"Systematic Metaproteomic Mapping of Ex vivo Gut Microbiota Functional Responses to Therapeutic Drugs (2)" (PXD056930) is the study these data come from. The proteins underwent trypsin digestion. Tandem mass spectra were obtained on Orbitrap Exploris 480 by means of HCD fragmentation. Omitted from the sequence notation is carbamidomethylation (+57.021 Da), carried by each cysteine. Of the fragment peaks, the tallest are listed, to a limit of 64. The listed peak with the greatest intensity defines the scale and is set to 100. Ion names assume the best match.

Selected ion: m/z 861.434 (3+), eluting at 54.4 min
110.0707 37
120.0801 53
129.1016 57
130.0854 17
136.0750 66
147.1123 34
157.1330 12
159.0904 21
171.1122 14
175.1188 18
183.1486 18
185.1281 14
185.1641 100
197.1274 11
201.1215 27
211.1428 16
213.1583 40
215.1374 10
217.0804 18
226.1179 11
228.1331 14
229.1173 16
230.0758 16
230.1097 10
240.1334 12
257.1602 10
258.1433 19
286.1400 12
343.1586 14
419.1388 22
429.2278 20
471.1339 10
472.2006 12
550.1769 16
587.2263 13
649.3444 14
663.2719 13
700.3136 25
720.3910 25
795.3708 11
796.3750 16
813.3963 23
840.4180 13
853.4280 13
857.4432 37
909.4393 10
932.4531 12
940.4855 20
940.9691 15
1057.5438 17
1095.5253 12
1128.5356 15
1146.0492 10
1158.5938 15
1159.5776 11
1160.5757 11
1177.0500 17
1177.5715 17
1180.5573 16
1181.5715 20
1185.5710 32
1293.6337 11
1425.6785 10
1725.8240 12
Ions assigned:
* 185.1641 = a2
* 129.1016 = y1-H2O
* 120.0801 = imm F
* 213.1583 = b2
* 857.4432 = y8
* 110.0707 = imm H
* 147.1123 = y1
* 1185.5710 = y22²⁺
* 201.1215 = int. TV
* 720.3910 = y7
* 940.4855 = y18²⁺
* 429.2278 = y8²⁺
* 258.1433 = y2-NH3
* 130.0854 = y1-NH3
* 1057.5438 = y10
* 1177.0500 = y22-NH3²⁺
* 230.0758 = int. ND
* 1180.5573 = b11
* 1158.5938 = y11
* 1128.5356 = y21²⁺
* 228.1331 = int. IN
* 649.3444 = y6
* 171.1122 = int. GI
* 343.1586 = int. IND
* 840.4180 = y8-NH3
* 1725.8240 = b16
* 1095.5253 = b21-NH3²⁺
* 1293.6337 = b12
* 257.1602 = y2-H2O
* 1146.0492 = b22-NH3²⁺
Putative peptide: VINDNFGIVEGLMTTVHATTATQK, carrying a sodium ion in place of a proton (+21.982 Da) at an undetermined site (weak)
Measured neutral mass: 2581.280 Da